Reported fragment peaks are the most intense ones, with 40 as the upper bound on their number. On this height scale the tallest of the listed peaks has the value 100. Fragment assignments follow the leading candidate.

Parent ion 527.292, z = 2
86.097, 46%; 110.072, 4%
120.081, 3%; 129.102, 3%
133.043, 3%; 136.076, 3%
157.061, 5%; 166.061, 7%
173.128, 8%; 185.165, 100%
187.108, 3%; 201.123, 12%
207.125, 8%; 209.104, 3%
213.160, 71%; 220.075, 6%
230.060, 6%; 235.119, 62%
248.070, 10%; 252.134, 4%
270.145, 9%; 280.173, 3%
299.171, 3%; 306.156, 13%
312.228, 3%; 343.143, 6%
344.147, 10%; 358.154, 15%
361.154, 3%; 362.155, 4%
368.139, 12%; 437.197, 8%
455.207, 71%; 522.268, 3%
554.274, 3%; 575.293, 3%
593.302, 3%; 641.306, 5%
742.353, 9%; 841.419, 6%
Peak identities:
* 358.154 = y3
* 455.207 = y4
* 554.274 = y5
* 641.306 = y6
* 742.353 = y7
* 841.419 = y8
* 213.160 = b2
* 312.228 = b3
* 437.197 = y4-H2O
* 185.165 = a2
* 173.128 = int(VT-CO)
* 187.108 = int(SV)
* 201.123 = int(VT)
* 207.125 = int(PH-CO)
* 209.104 = int(HA)
* 235.119 = int(PH)
* 306.156 = int(PHA)
* 86.097 = imm(L/I)
* 110.072 = imm(H)
Peptide: VLVTSVPHAM
Match probability: 0.99
Modifications: none | Molecular formula: C47H80N12O13S | Theoretical neutral mass: 1052.5689 Da | Intensity explained: 80% | Cleavages seen: 6 of 9 | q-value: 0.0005 | Species: Mus musculus | Measured neutral mass: 1052.569 Da | Termini: one end was not made by the enzyme

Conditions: Species in the dataset: Bos taurus and Mus musculus. Conditions of this sample: material: retina serial section; section number: 2. Proteins were digested with trypsin. The spectra come from Q Exactive HF, and fragmentation was by HCD.